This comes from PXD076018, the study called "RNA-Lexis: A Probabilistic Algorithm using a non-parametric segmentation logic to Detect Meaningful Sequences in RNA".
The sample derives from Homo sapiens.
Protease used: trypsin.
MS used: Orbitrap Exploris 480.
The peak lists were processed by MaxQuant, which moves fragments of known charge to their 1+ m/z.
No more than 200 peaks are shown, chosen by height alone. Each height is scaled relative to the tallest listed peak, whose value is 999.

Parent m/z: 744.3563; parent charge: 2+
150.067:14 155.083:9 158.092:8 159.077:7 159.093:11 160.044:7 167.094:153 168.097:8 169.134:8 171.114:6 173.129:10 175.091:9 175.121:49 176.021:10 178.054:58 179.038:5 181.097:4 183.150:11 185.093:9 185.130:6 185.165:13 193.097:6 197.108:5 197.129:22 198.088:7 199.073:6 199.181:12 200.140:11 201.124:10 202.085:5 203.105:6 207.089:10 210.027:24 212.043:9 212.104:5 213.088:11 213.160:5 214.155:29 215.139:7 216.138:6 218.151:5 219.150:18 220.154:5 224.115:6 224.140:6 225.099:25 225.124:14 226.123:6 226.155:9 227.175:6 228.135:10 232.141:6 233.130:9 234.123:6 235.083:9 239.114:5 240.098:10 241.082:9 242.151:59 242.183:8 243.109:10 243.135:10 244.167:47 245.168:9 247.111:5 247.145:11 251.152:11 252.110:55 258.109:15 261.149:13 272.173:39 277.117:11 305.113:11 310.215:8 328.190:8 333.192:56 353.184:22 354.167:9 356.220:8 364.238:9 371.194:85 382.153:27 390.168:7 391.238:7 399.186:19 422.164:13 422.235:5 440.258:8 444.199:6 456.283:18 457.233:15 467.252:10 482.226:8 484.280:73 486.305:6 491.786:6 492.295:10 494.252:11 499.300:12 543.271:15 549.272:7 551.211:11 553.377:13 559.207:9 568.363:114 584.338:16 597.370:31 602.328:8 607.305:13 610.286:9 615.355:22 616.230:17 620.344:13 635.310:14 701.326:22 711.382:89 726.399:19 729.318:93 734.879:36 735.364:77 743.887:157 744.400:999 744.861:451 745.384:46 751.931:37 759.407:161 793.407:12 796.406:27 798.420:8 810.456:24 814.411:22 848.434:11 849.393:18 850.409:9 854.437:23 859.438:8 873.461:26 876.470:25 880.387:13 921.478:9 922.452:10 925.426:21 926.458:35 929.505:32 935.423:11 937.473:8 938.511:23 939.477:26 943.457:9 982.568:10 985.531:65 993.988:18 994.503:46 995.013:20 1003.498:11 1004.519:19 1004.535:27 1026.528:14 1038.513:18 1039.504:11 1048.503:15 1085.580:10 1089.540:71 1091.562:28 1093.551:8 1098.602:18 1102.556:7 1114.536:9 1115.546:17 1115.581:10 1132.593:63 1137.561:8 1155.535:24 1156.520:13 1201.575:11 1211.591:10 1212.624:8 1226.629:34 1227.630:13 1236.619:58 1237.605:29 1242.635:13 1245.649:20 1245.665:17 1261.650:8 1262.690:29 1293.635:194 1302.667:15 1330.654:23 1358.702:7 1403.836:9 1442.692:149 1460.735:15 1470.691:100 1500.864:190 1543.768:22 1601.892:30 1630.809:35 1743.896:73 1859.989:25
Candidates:
#1 [Carbamidomethyl]-HGFC[Carbamidomethyl]GIPITDTGR: 0.45
#2 H[Carbamidomethyl]GFC[Carbamidomethyl]GIPITDTGR: 0.40
Protein match: Inosine-5'-monophosphate dehydrogenase 2 (IMPDH2, P12268)
Position in protein: 137-149
Neutral mass: 1486.698 Da
Peaks accounted for (first sequence):
mz,ion
175.121,y1
232.141,y2
333.192,y3
549.272,y5
759.407,y7
929.505,y9
1089.540,y10
1236.619,y11
1293.635,y12
252.110,b2
399.186,b3
559.207,b4
616.230,b5
729.318,b6
1155.535,b10
158.092,y1-NH3
371.194,y7-H2O^2
610.286,y11-NH3^2
167.094,a1
224.115,a2
701.326,a6
735.364,p-H2O^2
168.097,a1 13C